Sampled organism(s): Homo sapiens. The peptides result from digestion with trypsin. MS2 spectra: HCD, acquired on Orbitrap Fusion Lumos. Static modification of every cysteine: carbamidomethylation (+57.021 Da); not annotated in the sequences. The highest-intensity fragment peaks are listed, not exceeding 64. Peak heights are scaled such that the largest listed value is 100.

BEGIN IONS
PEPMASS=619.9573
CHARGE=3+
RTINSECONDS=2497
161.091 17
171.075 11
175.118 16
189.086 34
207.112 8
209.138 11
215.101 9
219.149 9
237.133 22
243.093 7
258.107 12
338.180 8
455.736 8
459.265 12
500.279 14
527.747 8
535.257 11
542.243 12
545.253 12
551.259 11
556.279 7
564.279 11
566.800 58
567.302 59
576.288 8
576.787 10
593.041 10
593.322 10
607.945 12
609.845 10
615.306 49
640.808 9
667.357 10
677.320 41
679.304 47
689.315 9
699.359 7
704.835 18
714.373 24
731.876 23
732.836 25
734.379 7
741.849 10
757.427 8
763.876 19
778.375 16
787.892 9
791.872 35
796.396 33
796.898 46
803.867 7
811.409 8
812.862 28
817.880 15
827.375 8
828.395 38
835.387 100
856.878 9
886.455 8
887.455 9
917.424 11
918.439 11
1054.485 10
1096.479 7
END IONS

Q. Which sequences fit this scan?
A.
  STSTQGLEHDLDDVNAR, 0.99

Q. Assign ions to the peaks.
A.
y1: 175.118
y4: 459.265
y6: 689.315
y8: 917.424
y9: 1054.485
y9++: 527.747
y12++: 677.320
y14++: 791.872
y15++: 835.387
b2: 189.086
y5-H2O: 556.279
y13-NH3++: 732.836
b2-H2O: 171.075
b3-H2O: 258.107
a2: 161.091

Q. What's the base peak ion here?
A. The ion y15++ accounts for m/z 835.387: the last 15 residues (STQGLEHDLDDVNAR), charge 2+.

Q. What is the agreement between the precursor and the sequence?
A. Against the calculated m/z of 619.9573, the error is 0.0 ppm.

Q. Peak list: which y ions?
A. y1, y4, y6, y8, y9, y12, y14 and y15.

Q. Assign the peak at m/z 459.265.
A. Ion y4 is the peak at m/z 459.265: the last 4 residues (VNAR), charge 1+.